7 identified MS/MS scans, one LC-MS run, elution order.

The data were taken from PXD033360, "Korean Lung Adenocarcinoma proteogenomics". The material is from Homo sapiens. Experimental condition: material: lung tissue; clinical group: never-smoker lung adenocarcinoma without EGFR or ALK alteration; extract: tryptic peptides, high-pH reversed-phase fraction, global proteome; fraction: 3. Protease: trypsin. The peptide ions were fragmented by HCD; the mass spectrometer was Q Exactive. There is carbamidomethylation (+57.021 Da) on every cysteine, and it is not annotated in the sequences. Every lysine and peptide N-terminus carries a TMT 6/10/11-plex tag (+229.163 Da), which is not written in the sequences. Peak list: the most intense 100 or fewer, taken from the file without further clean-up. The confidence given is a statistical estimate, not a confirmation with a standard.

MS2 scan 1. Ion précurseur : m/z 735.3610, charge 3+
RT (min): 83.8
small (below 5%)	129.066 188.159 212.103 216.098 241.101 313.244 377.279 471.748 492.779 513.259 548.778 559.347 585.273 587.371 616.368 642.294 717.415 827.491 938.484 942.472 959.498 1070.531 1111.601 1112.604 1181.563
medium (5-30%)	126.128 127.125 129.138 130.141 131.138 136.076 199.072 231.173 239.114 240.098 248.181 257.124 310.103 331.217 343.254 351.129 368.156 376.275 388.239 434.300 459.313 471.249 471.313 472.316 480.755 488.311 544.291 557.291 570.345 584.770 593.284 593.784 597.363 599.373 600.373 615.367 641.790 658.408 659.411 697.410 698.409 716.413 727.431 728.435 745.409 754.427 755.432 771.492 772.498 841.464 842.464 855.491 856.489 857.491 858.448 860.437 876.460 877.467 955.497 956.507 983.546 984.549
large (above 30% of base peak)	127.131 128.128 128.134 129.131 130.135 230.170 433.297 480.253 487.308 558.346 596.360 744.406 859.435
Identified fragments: 126.128 [reporter ion], 127.125 [reporter ion], 127.131 [reporter ion], 128.128 [reporter ion], 128.134 [reporter ion], 129.066 [int(AG)], 129.131 [reporter ion], 129.138 [reporter ion], 130.135 [reporter ion], 130.141 [reporter ion], 131.138 [reporter ion], 136.076 [Imm-Y], 230.170 [cleaved tag], 231.173 [cleaved tag 13C], 331.217 [b1], 376.275 [y1], 377.279 [y1 13C], 388.239 [b2], 433.297 [y2], 434.300 [y2 13C], 459.313 [a3], 487.308 [b3], 488.311 [b3 13C], 558.346 [b4], 559.347 [b4 13C], 587.371 [a5], 596.360 [y3], 597.363 [y3 13C], 615.367 [b5], 616.368 [b5 13C], 697.410 [y4], 698.409 [y4 13C], 716.413 [a6], 717.415 [a6 13C], 744.406 [b6], 745.409 [b6 13C], 754.427 [y5], 755.432 [y5 13C], 841.464 [y6], 842.464 [y6 13C], 859.435 [b7], 860.437 [b7 13C], 938.484 [y7-NH3], 942.472 [b8-CH4SO], 955.497 [y7], 956.507 [y7 13C], 1070.531 [y8], 1181.563 [y9-NH3]
Rank 1: TGVAGEDM(+15.99)QDNSGTYGK - probable
Theoretical neutral mass: 2203.0469 Da
Precursor mass error: +6.5 ppm
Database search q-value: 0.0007
Order taken from the database: M8-Q9

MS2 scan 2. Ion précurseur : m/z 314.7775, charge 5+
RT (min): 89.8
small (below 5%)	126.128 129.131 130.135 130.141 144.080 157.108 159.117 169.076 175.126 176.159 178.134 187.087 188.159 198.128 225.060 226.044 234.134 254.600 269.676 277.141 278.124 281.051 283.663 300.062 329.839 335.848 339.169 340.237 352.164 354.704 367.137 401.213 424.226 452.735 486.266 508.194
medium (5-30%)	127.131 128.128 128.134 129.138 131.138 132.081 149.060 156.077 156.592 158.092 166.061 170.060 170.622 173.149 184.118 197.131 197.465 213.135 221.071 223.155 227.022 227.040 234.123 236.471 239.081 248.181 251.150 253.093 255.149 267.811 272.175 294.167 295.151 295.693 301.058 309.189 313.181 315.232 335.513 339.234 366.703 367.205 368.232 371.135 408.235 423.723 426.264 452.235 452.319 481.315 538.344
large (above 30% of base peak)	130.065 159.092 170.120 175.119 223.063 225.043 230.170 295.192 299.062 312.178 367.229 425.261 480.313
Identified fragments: 126.128 [reporter ion], 127.131 [reporter ion], 128.128 [reporter ion], 128.134 [reporter ion], 129.131 [reporter ion], 129.138 [reporter ion], 130.135 [reporter ion], 130.141 [reporter ion], 131.138 [reporter ion], 156.592 [y2++], 157.108 [y1-H2O], 158.092 [y1-NH3], 159.092 [Imm-W], 175.119 [y1], 184.118 [b1++], 213.135 [y3++], 223.155 [int(LH-CO)], 230.170 [cleaved tag], 251.150 [int(LH)], 253.093 [int(HD)], 269.676 [y4++], 294.167 [y2-H2O], 295.151 [y2-NH3], 309.189 [b3++], 312.178 [y2], 313.181 [y2 13C], 339.234 [a1], 340.237 [a1 13C], 366.703 [b4++], 367.137 [int(HDN)], 367.205 [b4++ 13C], 367.229 [b1], 368.232 [b1 13C], 408.235 [y3-NH3], 423.723 [b5++], 424.226 [b5++ 13C], 425.261 [y3], 426.264 [y3 13C], 452.319 [a2], 480.313 [b2], 481.315 [b2 13C], 538.344 [y4]
Rank 1: HLHDNWILHR - confident
Theoretical neutral mass: 1568.8527 Da
Precursor mass error: -1.0 ppm
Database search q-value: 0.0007
Order taken from the database: none

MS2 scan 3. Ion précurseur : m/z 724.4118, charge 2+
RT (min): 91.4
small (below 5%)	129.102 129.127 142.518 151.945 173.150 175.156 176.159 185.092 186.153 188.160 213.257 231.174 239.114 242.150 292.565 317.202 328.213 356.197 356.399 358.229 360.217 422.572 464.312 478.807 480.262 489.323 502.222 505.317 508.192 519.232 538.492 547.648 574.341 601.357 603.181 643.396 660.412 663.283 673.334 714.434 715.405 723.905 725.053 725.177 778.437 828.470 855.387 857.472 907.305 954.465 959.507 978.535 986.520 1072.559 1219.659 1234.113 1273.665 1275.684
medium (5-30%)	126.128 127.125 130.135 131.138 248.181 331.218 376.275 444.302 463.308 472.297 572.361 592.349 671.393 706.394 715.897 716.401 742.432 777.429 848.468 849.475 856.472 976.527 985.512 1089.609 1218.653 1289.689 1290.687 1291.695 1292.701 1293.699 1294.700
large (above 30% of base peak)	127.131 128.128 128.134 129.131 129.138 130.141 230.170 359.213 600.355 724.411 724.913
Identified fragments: 126.128 [reporter ion], 127.125 [reporter ion], 127.131 [reporter ion], 128.128 [reporter ion], 128.134 [reporter ion], 129.127 [reporter ion], 129.131 [reporter ion], 129.138 [reporter ion], 130.135 [reporter ion], 130.141 [reporter ion], 131.138 [reporter ion], 230.170 [cleaved tag], 231.174 [cleaved tag 13C], 242.150 [int(LQ)], 331.218 [a1], 359.213 [b1], 360.217 [b1 13C], 376.275 [y1], 444.302 [a2], 463.308 [y2], 464.312 [y2 13C], 472.297 [b2], 572.361 [a3], 574.341 [y3-H2O], 592.349 [y3], 600.355 [b3], 601.357 [b3 13C], 643.396 [a4], 671.393 [b4], 706.394 [y4], 714.434 [a5], 715.405 [p-H2O++], 715.897 [p-NH3++], 716.401 [p-NH3++ 13C], 724.411 [p++], 724.913 [p++ 13C], 742.432 [b5], 777.429 [y5], 778.437 [y5 13C], 848.468 [y6], 849.475 [y6 13C], 856.472 [b6], 857.472 [b6 13C], 959.507 [y7-NH3], 976.527 [y7], 985.512 [b7], 986.520 [b7 13C], 1089.609 [y8]
Rank 1: ELQAANESK - confident
Theoretical neutral mass: 1446.8084 Da
Precursor mass error: +0.4 ppm
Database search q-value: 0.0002
Order taken from the database: none

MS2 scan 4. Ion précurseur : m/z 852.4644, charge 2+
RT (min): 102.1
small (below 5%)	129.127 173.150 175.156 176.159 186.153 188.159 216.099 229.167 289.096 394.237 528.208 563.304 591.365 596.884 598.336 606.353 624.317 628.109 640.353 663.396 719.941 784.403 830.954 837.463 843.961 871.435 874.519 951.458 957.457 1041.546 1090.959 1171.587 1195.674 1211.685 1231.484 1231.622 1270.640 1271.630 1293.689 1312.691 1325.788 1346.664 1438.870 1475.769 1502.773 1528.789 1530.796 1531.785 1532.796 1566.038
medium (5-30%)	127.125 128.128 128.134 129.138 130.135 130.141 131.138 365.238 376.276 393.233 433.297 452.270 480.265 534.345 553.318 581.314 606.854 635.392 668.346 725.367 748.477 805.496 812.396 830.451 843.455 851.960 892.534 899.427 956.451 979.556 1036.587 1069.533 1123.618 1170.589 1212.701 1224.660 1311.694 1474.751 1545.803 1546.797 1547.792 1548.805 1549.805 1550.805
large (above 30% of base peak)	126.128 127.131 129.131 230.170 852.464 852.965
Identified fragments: 126.128 [reporter ion], 127.125 [reporter ion], 127.131 [reporter ion], 128.128 [reporter ion], 128.134 [reporter ion], 129.127 [reporter ion], 129.131 [reporter ion], 129.138 [reporter ion], 130.135 [reporter ion], 130.141 [reporter ion], 131.138 [reporter ion], 230.170 [cleaved tag], 365.238 [a1], 376.276 [y1], 393.233 [b1], 394.237 [b1 13C], 433.297 [y2], 452.270 [a2], 480.265 [b2], 534.345 [y3], 553.318 [a3], 563.304 [b3-H2O], 581.314 [b3], 635.392 [y4], 640.353 [a4], 668.346 [b4], 725.367 [b5], 748.477 [y5], 784.403 [a6], 805.496 [y6], 812.396 [b6], 843.455 [p-H2O++], 843.961 [p-H2O++ 13C], 852.464 [p++], 852.965 [p++ 13C], 871.435 [a7], 874.519 [y7-H2O], 892.534 [y7], 899.427 [b7], 956.451 [b8], 957.457 [b8 13C], 979.556 [y8], 1036.587 [y9], 1041.546 [a9], 1069.533 [b9], 1123.618 [y10], 1170.589 [b10], 1171.587 [b10 13C], 1224.660 [y11], 1271.630 [b11], 1293.689 [y12-H2O], 1311.694 [y12], 1312.691 [y12 13C]
Rank 1: YSTSGSSGLTTGK - confident
Theoretical neutral mass: 1702.9143 Da
Precursor mass error: -0.0 ppm
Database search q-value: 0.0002
Order taken from the database: none

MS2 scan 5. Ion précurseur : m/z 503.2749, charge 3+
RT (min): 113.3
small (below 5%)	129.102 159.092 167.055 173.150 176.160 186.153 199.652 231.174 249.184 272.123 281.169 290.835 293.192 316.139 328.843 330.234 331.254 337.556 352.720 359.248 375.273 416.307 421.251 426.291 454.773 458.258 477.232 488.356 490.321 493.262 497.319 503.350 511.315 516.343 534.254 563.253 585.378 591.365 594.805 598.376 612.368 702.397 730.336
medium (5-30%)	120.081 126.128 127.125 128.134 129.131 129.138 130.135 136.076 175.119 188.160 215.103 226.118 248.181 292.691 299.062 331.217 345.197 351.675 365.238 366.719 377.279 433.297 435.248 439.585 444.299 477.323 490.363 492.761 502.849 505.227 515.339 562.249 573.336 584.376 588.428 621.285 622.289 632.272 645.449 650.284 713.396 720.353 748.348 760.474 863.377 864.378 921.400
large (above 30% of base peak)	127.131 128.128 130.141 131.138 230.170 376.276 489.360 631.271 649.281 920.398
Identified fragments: 126.128 [reporter ion], 127.125 [reporter ion], 127.131 [reporter ion], 128.128 [reporter ion], 128.134 [reporter ion], 129.131 [reporter ion], 129.138 [reporter ion], 130.135 [reporter ion], 130.141 [reporter ion], 131.138 [reporter ion], 215.103 [int(VD)], 230.170 [cleaved tag], 231.174 [cleaved tag 13C], 272.123 [int(VDG)], 345.197 [b1], 359.248 [y1-NH3], 376.276 [y1], 377.279 [y1 13C], 477.232 [a2], 489.360 [y2], 490.363 [y2 13C], 505.227 [b2], 534.254 [a3], 562.249 [b3], 563.253 [b3 13C], 588.428 [y3], 621.285 [a4], 622.289 [a4 13C], 631.271 [b4-H2O], 632.272 [b4-H2O 13C], 645.449 [y4], 649.281 [b4], 650.284 [b4 13C], 720.353 [a5], 730.336 [b5-H2O], 748.348 [b5], 760.474 [y5], 863.377 [b6], 864.378 [b6 13C], 920.398 [b7], 921.400 [b7 13C]
Rank 1: DCGSVDGVIK - probable
Theoretical neutral mass: 1506.8118 Da
Precursor mass error: -5.9 ppm
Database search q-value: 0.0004
Order taken from the database: none

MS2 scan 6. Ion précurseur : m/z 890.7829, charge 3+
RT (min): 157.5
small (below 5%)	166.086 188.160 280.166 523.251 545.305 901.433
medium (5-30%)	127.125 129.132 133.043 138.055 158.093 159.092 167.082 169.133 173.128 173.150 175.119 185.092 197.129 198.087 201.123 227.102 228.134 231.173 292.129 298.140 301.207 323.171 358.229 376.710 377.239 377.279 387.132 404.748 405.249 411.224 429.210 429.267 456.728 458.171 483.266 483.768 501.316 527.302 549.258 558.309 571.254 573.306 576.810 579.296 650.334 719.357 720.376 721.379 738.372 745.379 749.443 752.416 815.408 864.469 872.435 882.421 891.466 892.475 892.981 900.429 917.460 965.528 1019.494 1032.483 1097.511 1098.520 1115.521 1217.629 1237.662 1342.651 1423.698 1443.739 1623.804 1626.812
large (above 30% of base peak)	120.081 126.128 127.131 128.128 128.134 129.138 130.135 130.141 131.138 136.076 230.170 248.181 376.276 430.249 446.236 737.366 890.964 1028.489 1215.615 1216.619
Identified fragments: 120.081 [Imm-F], 126.128 [reporter ion], 127.125 [reporter ion], 127.131 [reporter ion], 128.128 [reporter ion], 128.134 [reporter ion], 129.132 [reporter ion], 129.138 [reporter ion], 130.135 [reporter ion], 130.141 [reporter ion], 131.138 [reporter ion], 136.076 [Imm-Y], 158.093 [y1-NH3], 175.119 [y1], 230.170 [cleaved tag], 231.173 [cleaved tag 13C], 377.239 [b1], 429.210 [y4-NH3], 446.236 [y4], 545.305 [y5], 579.296 [b3], 650.334 [b4], 719.357 [b5-H2O], 737.366 [b5], 738.372 [b5 13C], 872.435 [a6], 882.421 [b6-H2O], 900.429 [b6], 901.433 [b6 13C], 1019.494 [y9], 1028.489 [b7], 1097.511 [b8-H2O], 1098.520 [b8-H2O 13C], 1115.521 [b8], 1215.615 [y11], 1216.619 [y11 13C], 1217.629 [y11 13C2], 1342.651 [b10]
Rank 1: FSDASYQSINIPVTQNMVPSSR - confident
Theoretical neutral mass: 2669.3322 Da
Precursor mass error: -2.0 ppm
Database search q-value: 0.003
Order taken from the database: S2-D3, I9-N10, P12-V13, T14-M17, P19-S21

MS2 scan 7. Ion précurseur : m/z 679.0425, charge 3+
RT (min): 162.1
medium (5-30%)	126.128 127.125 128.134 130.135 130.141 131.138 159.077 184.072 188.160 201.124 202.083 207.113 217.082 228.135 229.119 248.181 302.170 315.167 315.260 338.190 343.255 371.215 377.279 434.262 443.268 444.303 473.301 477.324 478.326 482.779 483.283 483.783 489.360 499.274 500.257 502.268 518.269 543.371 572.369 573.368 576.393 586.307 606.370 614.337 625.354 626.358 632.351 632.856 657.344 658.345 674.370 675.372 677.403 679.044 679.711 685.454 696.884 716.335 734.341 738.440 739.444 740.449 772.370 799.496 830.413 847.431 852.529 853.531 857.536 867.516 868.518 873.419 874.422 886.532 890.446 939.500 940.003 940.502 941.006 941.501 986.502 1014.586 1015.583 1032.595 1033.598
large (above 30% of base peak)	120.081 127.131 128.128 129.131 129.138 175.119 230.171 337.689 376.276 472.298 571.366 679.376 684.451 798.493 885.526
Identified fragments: 120.081 [Imm-F], 126.128 [reporter ion], 127.125 [reporter ion], 127.131 [reporter ion], 128.128 [reporter ion], 128.134 [reporter ion], 129.131 [reporter ion], 129.138 [reporter ion], 130.135 [reporter ion], 130.141 [reporter ion], 131.138 [reporter ion], 159.077 [int(AS)], 175.119 [y1], 184.072 [int(NS-H2O)], 201.124 [int(EV-CO)], 202.083 [int(NS)], 217.082 [int(TD)], 228.135 [int(IN)], 229.119 [int(EV)], 230.171 [cleaved tag], 302.170 [y5++], 315.167 [int(INS)], 315.260 [a1], 337.689 [y6++], 338.190 [y6++ 13C], 343.255 [b1], 371.215 [y3-NH3], 444.303 [a2], 472.298 [b2], 473.301 [b2 13C], 499.274 [y4-NH3], 502.268 [y9++], 543.371 [a3], 571.366 [b3], 572.369 [b3 13C], 573.368 [b3 13C2], 586.307 [y5-NH3], 657.344 [y6-NH3], 658.345 [y6-NH3 13C], 674.370 [y6], 675.372 [y6 13C], 679.044 [p+++], 679.376 [p+++ 13C], 679.711 [p+++ 13C2], 684.451 [b4], 685.454 [b4 13C], 772.370 [y7-NH3], 798.493 [b5], 799.496 [b5 13C], 857.536 [a6], 867.516 [b6-H2O], 868.518 [b6-H2O 13C], 873.419 [y8-NH3], 874.422 [y8-NH3 13C], 885.526 [b6], 886.532 [b6 13C], 890.446 [y8], 986.502 [y9-NH3], 1014.586 [b7-H2O], 1015.583 [b7-H2O 13C], 1032.595 [b7], 1033.598 [b7 13C]
Rank 1: LEVINSFLTDASQGRR - confident
Theoretical neutral mass: 2034.1061 Da
Precursor mass error: -0.2 ppm
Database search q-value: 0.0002
Order taken from the database: T9-D10, S12-R15